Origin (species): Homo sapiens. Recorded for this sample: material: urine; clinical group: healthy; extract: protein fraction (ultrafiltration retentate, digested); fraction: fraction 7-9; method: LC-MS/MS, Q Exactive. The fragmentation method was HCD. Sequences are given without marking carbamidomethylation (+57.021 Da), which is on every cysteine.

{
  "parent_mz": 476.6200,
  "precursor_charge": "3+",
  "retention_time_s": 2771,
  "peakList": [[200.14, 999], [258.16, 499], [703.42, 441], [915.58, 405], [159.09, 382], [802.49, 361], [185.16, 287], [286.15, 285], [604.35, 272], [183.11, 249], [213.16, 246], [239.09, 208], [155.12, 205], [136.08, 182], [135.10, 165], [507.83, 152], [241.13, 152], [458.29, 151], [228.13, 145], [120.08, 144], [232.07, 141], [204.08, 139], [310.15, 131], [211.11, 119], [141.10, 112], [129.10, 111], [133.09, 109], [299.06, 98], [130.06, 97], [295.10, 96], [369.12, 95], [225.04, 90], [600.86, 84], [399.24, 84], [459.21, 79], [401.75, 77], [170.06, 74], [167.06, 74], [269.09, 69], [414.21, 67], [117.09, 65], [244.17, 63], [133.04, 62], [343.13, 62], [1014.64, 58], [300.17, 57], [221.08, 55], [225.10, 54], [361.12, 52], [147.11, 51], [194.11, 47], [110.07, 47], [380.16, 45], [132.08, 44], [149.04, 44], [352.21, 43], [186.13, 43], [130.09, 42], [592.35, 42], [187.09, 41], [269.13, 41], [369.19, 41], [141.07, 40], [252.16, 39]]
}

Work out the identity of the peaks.
- y(1), 147.11
- y(2), 244.17
- y(5), 604.35
- y(6), 703.42
- y(6)++, 352.21
- y(7), 802.49
- y(7)++, 401.75
- y(8), 915.58
- y(8)++, 458.29
- y(9), 1014.64
- y(9)++, 507.83
- y(10)++, 600.86
- b(2), 228.13
- b(3), 414.21
- y(1)-H2O, 129.10
- y(1)-NH3, 130.09
- y(10)-NH3++, 592.35
- b(2)-NH3, 211.11
- a(2), 200.14
- internal VL-CO, 185.16
- internal VL, 213.16
- internal WV-CO, 258.16
- internal WV, 286.15
- internal LW, 300.17
- internal LWV, 399.24
- imm. F, 120.08
- imm. W, 159.09

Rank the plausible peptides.
NLWVLVVGRFPK, 99%

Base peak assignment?
m/z 200.14 represents a(2), namely the first 2 residues (NL), charge 1+, minus CO.

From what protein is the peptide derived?
Carboxypeptidase M (CPM, P14384), residues 56 to 67.

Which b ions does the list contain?
b2 and b3.

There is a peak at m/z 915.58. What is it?
For m/z 915.58, the assignment is y(8): the last 8 residues (LVVGRFPK), charge 1+.